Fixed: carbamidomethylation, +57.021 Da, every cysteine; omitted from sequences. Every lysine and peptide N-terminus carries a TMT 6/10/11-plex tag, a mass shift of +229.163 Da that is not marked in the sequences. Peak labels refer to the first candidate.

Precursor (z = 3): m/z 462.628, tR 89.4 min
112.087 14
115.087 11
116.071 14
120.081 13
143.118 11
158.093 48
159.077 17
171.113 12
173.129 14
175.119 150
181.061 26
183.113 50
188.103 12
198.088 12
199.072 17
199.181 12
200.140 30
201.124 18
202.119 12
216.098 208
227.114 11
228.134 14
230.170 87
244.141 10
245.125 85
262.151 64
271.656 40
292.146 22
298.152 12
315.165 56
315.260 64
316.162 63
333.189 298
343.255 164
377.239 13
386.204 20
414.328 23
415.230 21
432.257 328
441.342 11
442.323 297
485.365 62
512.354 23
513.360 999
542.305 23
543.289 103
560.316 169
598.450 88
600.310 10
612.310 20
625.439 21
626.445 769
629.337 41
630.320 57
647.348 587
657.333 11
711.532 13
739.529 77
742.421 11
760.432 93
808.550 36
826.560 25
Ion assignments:
m/z 175.12: y1
m/z 262.15: y2
m/z 333.19: y3
m/z 432.26: y4
m/z 560.32: y5
m/z 647.35: y6
m/z 760.43: y7
m/z 343.26: b1
m/z 442.32: b2
m/z 513.36: b3
m/z 626.45: b4
m/z 739.53: b5
m/z 826.56: b6
m/z 158.09: y1-NH3
m/z 244.14: y2-H2O
m/z 245.13: y2-NH3
m/z 316.16: y3-NH3
m/z 415.23: y4-NH3
m/z 542.31: y5-H2O
m/z 543.29: y5-NH3
m/z 271.66: y5-H2O^2
m/z 629.34: y6-H2O
m/z 630.32: y6-NH3
m/z 742.42: y7-H2O
m/z 808.55: b6-H2O
m/z 315.26: a1
m/z 414.33: a2
m/z 485.37: a3
m/z 598.45: a4
m/z 711.53: a5
m/z 143.12: int VA-CO
m/z 159.08: int AS
m/z 171.11: int VA
m/z 173.13: int IS-CO
m/z 183.11: int IS-H2O
m/z 188.10: int SQ-CO
m/z 198.09: int SQ-H2O
m/z 200.14: int QV-CO
m/z 201.12: int IS
m/z 216.10: int SQ
m/z 228.13: int QV
m/z 315.17: int SQV
m/z 386.20: int SQVA
m/z 112.09: imm. R-NH3
m/z 230.17: tag ion
ID: IVALISQVASR
Confidence in the match: 99%
Lower-ranked matches: none found
Mods: only the fixed ones
Formula: C59[13C]4H113N16[15N]O17
Backbone bonds with an ion: 10 of 10
Protein match: Methyl-accepting chemotaxis sensory transducer (Synpcc7942_1015, Q31PH4)
Precursor neutral mass: 1384.862 Da

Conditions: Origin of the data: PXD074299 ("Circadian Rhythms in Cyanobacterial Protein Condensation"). Species: Synechococcus elongatus PCC 7942 = FACHB-805. Pellet and supernatant proteins chloroform-methanol extracted, trypsin digested, TMT labelled and fractionated; nano C18 Reprosil column, 180 min ACN gradient, Orbitrap Fusion Lumos DDA top20 HCD. Conditions of this sample: strain: PCC 7942; time: dusk; extract: insoluble pellet fraction. Protein digestion was performed with trypsin. Instrument and fragmentation method: Orbitrap Fusion Lumos, HCD.